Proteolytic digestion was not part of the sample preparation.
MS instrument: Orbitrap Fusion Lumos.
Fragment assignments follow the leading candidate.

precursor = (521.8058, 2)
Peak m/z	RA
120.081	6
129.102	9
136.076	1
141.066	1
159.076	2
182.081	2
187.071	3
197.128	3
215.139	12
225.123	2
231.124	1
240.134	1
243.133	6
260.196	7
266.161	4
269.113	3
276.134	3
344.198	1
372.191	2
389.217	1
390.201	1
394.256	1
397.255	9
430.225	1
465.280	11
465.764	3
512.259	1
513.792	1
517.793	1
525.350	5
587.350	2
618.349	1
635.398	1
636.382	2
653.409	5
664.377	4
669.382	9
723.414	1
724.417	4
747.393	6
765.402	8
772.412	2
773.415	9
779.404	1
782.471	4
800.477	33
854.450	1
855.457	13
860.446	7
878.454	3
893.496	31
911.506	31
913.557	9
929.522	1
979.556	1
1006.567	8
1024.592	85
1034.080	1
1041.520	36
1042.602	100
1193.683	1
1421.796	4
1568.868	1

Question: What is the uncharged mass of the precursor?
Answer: It is 1041.597 Da, since (m/z − 1.00728) × 2 gives that value.

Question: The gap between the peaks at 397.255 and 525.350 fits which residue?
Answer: The match is lysine (K): gap 128.095, residue mass 128.095.

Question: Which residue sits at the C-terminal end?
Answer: Residue: leucine or isoleucine (L/I).

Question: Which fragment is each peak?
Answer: 260.196 is y(2) | 397.255 is y(3) | 525.350 is y(4) | 653.409 is y(5) | 800.477 is y(6) | 913.557 is y(7) | 243.133 is b(2) | 390.201 is b(3) | 911.506 is b(7) | 636.382 is y(5)-NH3 | 225.123 is b(2)-H2O | 372.191 is b(3)-H2O | 765.402 is b(6)-H2O | 893.496 is b(7)-H2O | 215.139 is a(2) | 1042.602 is parent | 389.217 is internal LFQ | 394.256 is internal KHK | 120.081 is imm(F)

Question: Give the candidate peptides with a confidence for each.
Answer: {"ELFQKHKL": "99%"}

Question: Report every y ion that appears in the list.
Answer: y2, y3, y4, y5, y6 and y7.

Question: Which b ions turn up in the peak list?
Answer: b2, b3 and b7.